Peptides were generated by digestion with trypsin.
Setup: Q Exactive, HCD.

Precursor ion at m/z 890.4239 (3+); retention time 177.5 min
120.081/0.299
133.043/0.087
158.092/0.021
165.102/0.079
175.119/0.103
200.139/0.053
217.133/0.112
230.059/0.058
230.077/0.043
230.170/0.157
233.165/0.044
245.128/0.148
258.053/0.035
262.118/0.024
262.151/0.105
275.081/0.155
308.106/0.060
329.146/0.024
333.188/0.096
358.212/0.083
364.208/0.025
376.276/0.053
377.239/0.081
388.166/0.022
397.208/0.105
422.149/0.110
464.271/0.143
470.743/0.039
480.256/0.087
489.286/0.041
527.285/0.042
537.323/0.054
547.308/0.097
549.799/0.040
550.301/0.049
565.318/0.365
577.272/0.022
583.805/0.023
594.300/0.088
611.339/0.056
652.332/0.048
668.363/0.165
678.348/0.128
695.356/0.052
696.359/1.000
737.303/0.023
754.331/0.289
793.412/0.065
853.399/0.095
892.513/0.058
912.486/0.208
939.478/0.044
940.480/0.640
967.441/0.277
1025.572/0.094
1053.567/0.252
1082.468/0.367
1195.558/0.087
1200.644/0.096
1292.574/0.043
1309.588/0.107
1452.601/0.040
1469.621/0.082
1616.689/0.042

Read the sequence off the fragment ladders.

Charge 3+ and m/z 890.4239 put the neutral mass of the precursor at 2668.250 Da.

Reading from the C-terminal end, the y series starts at water plus a proton (19.018):
y1 175.119: +156.101 = R
y2 262.151: +87.032 = S
y3 333.188: +71.037 = A
y4 480.256: +147.068 = F
y5 594.300: +114.044 = N
y6 754.331: +160.031 = C(+57.02)
y7 853.399: +99.068 = V
y8 967.441: +114.042 = N
y9 1082.468: +115.027 = a gap consistent with D
y10 1195.558: +113.090 = L/I
y11 1309.588: +114.030 = N
y12 1469.621: +160.033 = C(+57.02)
y13 1616.689: +147.068 = F
From the last y ion up to MH+: 1052.57 = a gap, not read here

b ladder from the N-terminus, baseline proton = 1.007:
b1 377.239: +376.232 = F with the terminal +229.16
b2 464.271: +87.032 = S
b3 565.318: +101.047 = T
b4 696.359: +131.041 = M
b5 793.412: +97.053 = P
b6 940.480: +147.068 = F
b7 1053.567: +113.087 = L/I

Result: (tmt)-FSTMPFLFC(cam)NL(115.027 Da)NVC(cam)NFASR, incomplete where a mass is shown. L = Leu or Ile.

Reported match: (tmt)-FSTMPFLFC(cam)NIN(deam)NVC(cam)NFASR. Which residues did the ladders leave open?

115.027 Da is N(deam), whose residues add up to 115.027.
Total: 2668.244 Da calculated, 2668.250 Da from the precursor.

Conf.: 0.98
Labelled peaks:
  175.119 y1 +R
  262.151 y2 +S
  333.188 y3 +A
  480.256 y4 +F
  594.300 y5 +N
  754.331 y6 +C(cam)
  853.399 y7 +V
  967.441 y8 +N
  1082.468 y9 +N(deam)
  1195.558 y10 +I
  1309.588 y11 +N
  1469.621 y12 +C(cam)
  1616.689 y13 +F
  377.239 b1 +(tmt)-F
  464.271 b2 +S
  565.318 b3 +T
  696.359 b4 +M
  793.412 b5 +P
  940.480 b6 +F
  1053.567 b7 +L
  158.092 y1-NH3
  577.272 y5-NH3
  737.303 y6-NH3
  1292.574 y11-NH3
  1452.601 y12-NH3
  547.308 b3-H2O
  678.348 b4-H2O
  537.323 a3
  668.363 a4
  912.486 a6
  1025.572 a7
  217.133 int(PF-CO)
  230.077 int(N(deam)N)
  245.128 int(PF)
  262.118 int(NF)
  275.081 int(C(cam)N)
  308.106 int(FC(cam))
  329.146 int(N(deam)NV)
  358.212 int(PFL)
  388.166 int(C(cam)NI)
  422.149 int(FC(cam)N)
  120.081 imm F
  133.043 imm C(cam)
  230.170 tag ion